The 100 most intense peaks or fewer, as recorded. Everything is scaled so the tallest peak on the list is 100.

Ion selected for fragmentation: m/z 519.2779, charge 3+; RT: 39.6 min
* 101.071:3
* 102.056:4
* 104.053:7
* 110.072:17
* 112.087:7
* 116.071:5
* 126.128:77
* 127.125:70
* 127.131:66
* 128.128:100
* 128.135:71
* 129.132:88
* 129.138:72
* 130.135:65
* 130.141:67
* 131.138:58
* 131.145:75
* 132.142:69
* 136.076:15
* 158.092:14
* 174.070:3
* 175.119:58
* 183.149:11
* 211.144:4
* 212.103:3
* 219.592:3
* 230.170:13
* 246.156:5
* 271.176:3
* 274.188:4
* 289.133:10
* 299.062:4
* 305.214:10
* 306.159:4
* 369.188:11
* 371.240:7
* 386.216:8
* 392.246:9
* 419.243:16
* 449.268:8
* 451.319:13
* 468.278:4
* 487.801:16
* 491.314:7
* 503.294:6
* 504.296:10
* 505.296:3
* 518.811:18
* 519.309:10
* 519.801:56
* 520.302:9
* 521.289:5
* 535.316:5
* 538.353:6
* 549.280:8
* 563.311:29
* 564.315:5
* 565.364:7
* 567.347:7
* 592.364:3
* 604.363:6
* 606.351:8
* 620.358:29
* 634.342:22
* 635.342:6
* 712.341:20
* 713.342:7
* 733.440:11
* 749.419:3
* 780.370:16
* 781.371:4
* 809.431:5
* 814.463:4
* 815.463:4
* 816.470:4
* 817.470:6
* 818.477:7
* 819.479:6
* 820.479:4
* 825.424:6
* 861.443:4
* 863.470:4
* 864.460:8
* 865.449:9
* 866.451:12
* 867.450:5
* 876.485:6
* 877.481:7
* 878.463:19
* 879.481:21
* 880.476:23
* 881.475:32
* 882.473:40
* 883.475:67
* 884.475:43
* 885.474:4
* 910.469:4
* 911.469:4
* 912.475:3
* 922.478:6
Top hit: [+304.2071]-SGNAPIYYPNR
Confidence: 99%
PTMs: a TMTpro tag on the N-terminus
Calculated mass: 1554.8115 Da
Bond coverage: 9 of 10
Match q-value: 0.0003
Protein match: Hyperosmolality-gated Ca2+ permeable channel 3.1 (OSCA3.1, Q9C8G5)
Position in protein: 31-41
Order not shown by the fragments: P9-N10
Ion assignments: 112.09 is imm. R-NH3, 126.13 is tag reporter, 127.13 is tag reporter, 127.13 is tag reporter, 128.13 is tag reporter, 128.14 is tag reporter, 129.13 is tag reporter, 129.14 is tag reporter, 130.14 is tag reporter, 130.14 is tag reporter, 131.14 is tag reporter, 131.15 is tag reporter, 132.14 is tag reporter, 136.08 is imm. Y, 158.09 is y1-NH3, 175.12 is y1, 305.21 is tag ion, 369.19 is y3-NH3, 386.22 is y3, 392.25 is b1, 449.27 is b2, 535.32 is a3, 549.28 is y4, 563.31 is b3, 564.32 is b3 isotope, 606.35 is a4, 634.34 is b4, 635.34 is b4 isotope, 712.34 is y5, 713.34 is y5 isotope, 825.42 is y6, 922.48 is y7

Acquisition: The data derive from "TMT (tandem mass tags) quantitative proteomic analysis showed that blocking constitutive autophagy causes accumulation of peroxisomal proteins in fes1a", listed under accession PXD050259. Species: Arabidopsis thaliana. Protease: trypsin. MS/MS on Q Exactive HF, fragmentation by HCD.